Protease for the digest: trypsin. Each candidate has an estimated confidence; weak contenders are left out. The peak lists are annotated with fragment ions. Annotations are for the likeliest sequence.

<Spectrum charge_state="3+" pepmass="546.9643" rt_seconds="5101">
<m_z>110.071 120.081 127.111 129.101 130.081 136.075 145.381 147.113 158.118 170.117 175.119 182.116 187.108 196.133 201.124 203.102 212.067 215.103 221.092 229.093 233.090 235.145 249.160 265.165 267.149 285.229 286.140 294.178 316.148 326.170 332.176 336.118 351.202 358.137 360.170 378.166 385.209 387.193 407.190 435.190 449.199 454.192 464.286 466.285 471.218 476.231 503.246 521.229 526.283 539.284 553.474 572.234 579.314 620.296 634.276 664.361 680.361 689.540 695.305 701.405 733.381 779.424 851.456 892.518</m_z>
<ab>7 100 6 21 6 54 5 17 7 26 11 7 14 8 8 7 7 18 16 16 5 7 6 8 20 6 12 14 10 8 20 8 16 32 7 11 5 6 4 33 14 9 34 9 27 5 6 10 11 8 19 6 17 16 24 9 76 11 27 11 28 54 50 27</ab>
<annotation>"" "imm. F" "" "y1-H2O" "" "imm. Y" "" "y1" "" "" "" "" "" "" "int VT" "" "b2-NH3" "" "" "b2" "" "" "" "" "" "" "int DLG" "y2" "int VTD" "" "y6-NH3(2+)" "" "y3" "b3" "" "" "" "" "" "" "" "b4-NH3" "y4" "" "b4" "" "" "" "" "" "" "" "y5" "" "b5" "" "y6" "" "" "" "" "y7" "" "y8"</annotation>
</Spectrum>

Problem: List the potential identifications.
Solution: {"NNELYILVTDLGFK": "99%"}

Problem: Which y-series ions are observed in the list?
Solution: y1, y2, y3, y4, y5, y6, y7 and y8.

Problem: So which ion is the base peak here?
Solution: Peak m/z 120.081 -> imm. F: the immonium ion of phenylalanine.

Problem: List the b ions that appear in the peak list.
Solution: b2, b3, b4 and b5.